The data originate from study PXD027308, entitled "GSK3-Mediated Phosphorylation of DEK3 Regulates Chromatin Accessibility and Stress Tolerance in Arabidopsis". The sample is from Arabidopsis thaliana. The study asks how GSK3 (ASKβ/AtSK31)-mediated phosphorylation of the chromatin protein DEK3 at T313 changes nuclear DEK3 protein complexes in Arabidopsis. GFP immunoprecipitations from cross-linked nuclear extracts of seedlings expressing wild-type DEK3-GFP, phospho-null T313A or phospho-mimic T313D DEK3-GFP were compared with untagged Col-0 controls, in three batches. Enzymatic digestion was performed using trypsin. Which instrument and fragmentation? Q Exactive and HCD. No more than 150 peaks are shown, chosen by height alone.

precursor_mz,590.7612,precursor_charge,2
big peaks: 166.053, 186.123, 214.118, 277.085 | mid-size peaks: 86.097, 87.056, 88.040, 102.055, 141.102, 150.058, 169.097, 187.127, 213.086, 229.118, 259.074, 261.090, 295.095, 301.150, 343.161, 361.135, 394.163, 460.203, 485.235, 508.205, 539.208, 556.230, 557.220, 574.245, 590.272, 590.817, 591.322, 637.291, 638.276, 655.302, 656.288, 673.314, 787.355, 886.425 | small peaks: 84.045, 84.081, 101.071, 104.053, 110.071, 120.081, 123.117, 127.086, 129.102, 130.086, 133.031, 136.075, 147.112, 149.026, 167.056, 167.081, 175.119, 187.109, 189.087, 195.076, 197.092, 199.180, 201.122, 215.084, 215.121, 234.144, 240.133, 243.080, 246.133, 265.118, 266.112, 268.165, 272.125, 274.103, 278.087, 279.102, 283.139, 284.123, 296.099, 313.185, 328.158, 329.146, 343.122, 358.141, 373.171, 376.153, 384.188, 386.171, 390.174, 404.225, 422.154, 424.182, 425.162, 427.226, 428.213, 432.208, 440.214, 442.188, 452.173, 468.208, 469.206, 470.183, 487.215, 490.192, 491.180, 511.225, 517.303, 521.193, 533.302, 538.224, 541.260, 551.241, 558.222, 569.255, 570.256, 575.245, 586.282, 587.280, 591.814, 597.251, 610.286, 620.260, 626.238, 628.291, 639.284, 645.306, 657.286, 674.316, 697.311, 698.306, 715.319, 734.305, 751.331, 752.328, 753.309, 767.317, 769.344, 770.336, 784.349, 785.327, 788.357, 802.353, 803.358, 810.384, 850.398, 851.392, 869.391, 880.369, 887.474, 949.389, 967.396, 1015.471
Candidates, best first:
* NVSTGDVNVEM[Oxidation] (0.99)
Elemental formula: C46H77N13O21S; Calculated mass: 1179.5078 Da; Bond coverage: 7 of 10; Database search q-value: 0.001; Protein: Keratin, type I cytoskeletal 10 (KRT10, P13645); Residues: 296-306; Protein's organism: Homo sapiens; Precursor neutral mass: 1179.508 Da; Termini: one end was not made by the enzyme
Fragment ions:
immonium E-H2O: 84.045
a(1): 87.056
immonium D: 88.040
immonium E: 102.055
immonium M: 104.053
y(1): 166.053
y(1) M+1: 167.056
internal-VS-H2O: 169.097
a(2): 186.123
internal-VS: 187.109
a(2) M+1: 187.127
internal-ST: 189.087
b(2)-NH3: 197.092
internal-VE-CO: 201.122
b(2): 214.118
b(2) M+1: 215.121
internal-VE: 229.118
internal-GDV: 272.125
internal-TGD: 274.103
y(2)-H2O: 277.085
y(2)-H2O M+1: 278.087
b(3)-H2O: 283.139
b(3)-NH3: 284.123
y(2): 295.095
y(2) M+1: 296.099
b(3): 301.150
internal-VNV: 313.185
internal-DVN: 329.146
internal-NVE: 343.161
internal-STGD: 361.135
internal-TGDV: 373.171
y(3)-H2O: 376.153
b(4)-H2O: 384.188
y(3): 394.163
internal-DVNV: 428.213
b(5)-NH3: 442.188
y(4)-H2O: 490.192
y(4)-NH3: 491.180
y(4): 508.205
b(6)-H2O: 556.230
b(6)-NH3: 557.220
b(6)-NH3 M+1: 558.222
b(6): 574.245
b(6) M+1: 575.245
b(7)-H2O: 655.302
b(7)-NH3: 656.288
b(7)-NH3 M+1: 657.286
b(7): 673.314
b(7) M+1: 674.316
y(7)-CH4SO: 715.319
b(8)-H2O: 769.344
b(8)-NH3: 770.336
b(8): 787.355
b(8) M+1: 788.357
b(9)-NH3: 869.391
y(8): 880.369
b(9): 886.425
y(9)-H2O: 949.389
y(9): 967.396
b(10): 1015.471